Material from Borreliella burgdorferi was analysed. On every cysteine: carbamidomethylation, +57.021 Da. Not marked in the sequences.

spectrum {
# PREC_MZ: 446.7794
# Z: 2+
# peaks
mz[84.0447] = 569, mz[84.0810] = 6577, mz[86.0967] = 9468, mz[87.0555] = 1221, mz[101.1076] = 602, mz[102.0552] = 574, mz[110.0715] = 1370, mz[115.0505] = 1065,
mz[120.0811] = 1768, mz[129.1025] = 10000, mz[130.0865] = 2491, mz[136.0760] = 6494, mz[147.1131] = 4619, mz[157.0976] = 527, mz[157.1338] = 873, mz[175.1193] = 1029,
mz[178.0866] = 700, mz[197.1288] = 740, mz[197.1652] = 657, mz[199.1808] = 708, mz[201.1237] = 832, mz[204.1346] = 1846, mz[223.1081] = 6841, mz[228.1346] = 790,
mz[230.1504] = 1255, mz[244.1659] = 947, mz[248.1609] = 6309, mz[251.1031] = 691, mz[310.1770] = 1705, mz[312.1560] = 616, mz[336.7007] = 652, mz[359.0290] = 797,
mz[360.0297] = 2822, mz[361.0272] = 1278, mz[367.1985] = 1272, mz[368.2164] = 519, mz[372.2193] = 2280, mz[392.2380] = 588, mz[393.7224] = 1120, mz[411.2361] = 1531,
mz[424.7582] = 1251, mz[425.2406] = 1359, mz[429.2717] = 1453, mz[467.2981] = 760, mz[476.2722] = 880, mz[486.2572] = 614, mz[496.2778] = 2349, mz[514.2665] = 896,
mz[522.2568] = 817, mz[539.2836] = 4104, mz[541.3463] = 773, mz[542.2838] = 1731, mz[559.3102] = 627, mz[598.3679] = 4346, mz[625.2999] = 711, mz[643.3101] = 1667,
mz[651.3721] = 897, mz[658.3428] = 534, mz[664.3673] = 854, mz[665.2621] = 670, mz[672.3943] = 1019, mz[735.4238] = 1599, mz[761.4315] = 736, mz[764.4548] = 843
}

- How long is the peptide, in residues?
  Its length is 7 residues.

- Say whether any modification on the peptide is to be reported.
  Yes, namely deamidation on N5.

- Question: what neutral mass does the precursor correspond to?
  M = (m/z − 1.00728) × 2 = 891.544 Da.

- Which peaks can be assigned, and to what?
  147.1131 (y1), 310.1770 (y2), 651.3721 (y5), 764.4548 (y6), 129.1025 (y1-H2O), 130.0865 (y1-NH3), 101.1076 (a1), 84.0810 (imm(K-NH3)), 86.0967 (imm(L/I)), 136.0760 (imm(Y))

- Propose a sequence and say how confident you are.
  KILLN(deam)YK - confident, 99%

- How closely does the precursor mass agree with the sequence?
  The computed m/z is 446.7788; the error is therefore +1.4 ppm.